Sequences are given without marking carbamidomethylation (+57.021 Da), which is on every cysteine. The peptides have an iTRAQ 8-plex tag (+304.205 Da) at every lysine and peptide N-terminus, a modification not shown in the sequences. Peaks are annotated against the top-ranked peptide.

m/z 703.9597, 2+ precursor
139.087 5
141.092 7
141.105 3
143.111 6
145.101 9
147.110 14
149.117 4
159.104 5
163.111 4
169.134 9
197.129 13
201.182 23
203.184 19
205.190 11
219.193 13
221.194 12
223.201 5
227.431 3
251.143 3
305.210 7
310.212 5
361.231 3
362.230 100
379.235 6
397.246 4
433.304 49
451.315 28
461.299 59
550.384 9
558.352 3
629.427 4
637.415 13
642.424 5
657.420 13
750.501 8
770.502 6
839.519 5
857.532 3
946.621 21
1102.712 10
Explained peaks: 169.134: VP-CO internal, 197.129: VP internal, 305.210: tag ion, 310.212: PVI internal, 362.230: b1, 433.304: a2, 451.315: y1, 461.299: b2, 550.384: y2, 558.352: b3, 629.427: a4, 637.415: y3, 657.420: b4, 750.501: y4, 770.502: b5, 839.519: b6-H2O, 857.532: b6, 946.621: y6
Best hit: GVPVISVK
Match confidence: 99%
Formula: C51[13C]14H115N15[15N]2O16; Mass error: -4.9 ppm; Explained intensity: 67%; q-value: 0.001; Residues whose order the peaks leave open: none

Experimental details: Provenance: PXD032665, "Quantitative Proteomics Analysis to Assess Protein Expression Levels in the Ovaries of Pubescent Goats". Derived from Capra hircus. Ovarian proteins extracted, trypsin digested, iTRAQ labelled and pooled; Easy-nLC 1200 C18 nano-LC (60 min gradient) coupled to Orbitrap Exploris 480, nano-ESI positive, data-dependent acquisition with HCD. Protease: trypsin.